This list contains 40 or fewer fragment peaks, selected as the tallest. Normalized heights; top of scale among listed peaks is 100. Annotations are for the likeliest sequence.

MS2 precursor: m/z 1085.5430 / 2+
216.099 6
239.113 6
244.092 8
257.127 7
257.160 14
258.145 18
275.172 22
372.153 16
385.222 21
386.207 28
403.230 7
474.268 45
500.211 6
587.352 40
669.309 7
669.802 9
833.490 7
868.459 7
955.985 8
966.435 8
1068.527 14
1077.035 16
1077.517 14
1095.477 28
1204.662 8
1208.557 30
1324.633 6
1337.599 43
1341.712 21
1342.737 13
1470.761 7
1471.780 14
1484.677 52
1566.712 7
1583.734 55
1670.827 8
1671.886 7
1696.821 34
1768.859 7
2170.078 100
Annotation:
* 275.17 = y2 +QK
* 403.23 = y3 +Q
* 474.27 = y4 +A
* 587.35 = y5 +L
* 833.49 = y7 +FV
* 1204.66 = y10 +ELE
* 1341.71 = y11 +H
* 1470.76 = y12 +E
* 244.09 = b2 +NE
* 372.15 = b3 +Q
* 500.21 = b4 +Q
* 966.44 = b8
* 1095.48 = b9 +E
* 1208.56 = b10 +L
* 1337.60 = b11 +E
* 669.31 = b11++
* 1484.68 = b12 +F
* 1583.73 = b13 +V
* 1696.82 = b14 +L
* 257.16 = y2-H2O
* 258.15 = y2-NH3
* 385.22 = y3-H2O
* 386.21 = y3-NH3
* 1566.71 = b13-NH3
* 216.10 = a2
* 1077.04 = parent-NH3++
* 2170.08 = parent
* 257.13 = int. QQ
Interpretation: NEQQSLEHELEFVLAQQK
Confidence: 0.99
Formula: C94H148N26O33 | Theoretical neutral mass: 2169.0702 Da | Backbone bonds with an ion: 14 of 17 | Neutral mass: 2169.071 Da

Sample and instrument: Organisms in this study: Spodoptera frugiperda and Trichoplusia ni. The peptides result from digestion with trypsin. The software merged each recognised isotope cluster into one peak at charge 1.